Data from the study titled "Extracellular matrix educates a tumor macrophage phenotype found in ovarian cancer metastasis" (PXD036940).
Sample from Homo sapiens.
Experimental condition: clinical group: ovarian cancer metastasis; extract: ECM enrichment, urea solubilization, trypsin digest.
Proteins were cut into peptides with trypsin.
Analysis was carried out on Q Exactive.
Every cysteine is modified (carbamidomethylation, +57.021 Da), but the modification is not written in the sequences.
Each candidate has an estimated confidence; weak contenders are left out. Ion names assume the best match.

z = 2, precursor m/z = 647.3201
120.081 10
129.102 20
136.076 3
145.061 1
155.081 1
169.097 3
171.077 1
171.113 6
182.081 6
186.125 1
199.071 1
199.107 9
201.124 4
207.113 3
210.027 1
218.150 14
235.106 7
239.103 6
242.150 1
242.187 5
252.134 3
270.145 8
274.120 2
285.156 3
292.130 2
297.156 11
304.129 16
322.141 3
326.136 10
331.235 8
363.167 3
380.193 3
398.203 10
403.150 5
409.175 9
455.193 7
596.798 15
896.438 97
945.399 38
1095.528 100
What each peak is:
1095.53: y10+
896.44: y8+
945.40: b9-H2O+
596.80: y11++
218.15: y2+
297.16: int. PAQ
398.20: b4+
199.11: b2+
331.24: y3+
270.15: b3+
171.11: a2+
403.15: int. DASE
242.19: int. LK
201.12: y2-NH3+
363.17: int. AQY
380.19: b4-H2O+
169.10: int. PA
252.13: b3-H2O+
136.08: immonium Y
292.13: int. QY
242.15: a3+
Suggested sequence: TPAQYDASELKA
Estimated probability: 99%
Modified residues: none
Chemical formula: C56H88N14O21
Precursor error: +0.6 ppm
Backbone bonds with an ion: 6 of 11
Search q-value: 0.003
Precursor neutral mass: 1292.626 Da
Termini: one end was not made by the enzyme
Order not shown by the fragments: Y5-E9, K11-A12